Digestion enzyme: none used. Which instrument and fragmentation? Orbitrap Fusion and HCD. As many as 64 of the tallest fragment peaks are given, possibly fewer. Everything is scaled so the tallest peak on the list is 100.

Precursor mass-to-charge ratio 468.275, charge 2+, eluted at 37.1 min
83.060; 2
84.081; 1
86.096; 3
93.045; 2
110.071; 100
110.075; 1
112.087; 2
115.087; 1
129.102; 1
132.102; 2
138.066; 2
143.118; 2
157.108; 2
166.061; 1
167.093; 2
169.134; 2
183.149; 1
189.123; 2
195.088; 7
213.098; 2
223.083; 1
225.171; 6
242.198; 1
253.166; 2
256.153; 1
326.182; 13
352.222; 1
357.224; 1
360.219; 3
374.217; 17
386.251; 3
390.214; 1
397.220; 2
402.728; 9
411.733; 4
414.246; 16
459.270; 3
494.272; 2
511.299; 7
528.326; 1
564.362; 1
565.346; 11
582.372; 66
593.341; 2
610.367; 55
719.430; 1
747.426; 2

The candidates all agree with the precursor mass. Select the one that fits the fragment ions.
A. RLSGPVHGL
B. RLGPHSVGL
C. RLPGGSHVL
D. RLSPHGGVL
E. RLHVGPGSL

Which one? A, RLSGPVHGL.

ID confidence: secure, 99%
Fragment matches: H immonium 110.07, a6 582.37, b6 610.37, b7++ 374.22, b4 414.25, y3 326.18, b8++ 402.73, b5 511.30, internal HG 195.09, L/I immonium 86.10, prec-H2O++ 459.27, a4 386.25, b4-NH3 397.22, b6-NH3 593.34, y1 132.10, y2 189.12, b7 747.43, b2-NH3 253.17, internal HG-CO 167.09, R-NH3 immonium 112.09, b5-NH3 494.27, a7 719.43, b5++ 256.15, b3 357.22, a2 242.20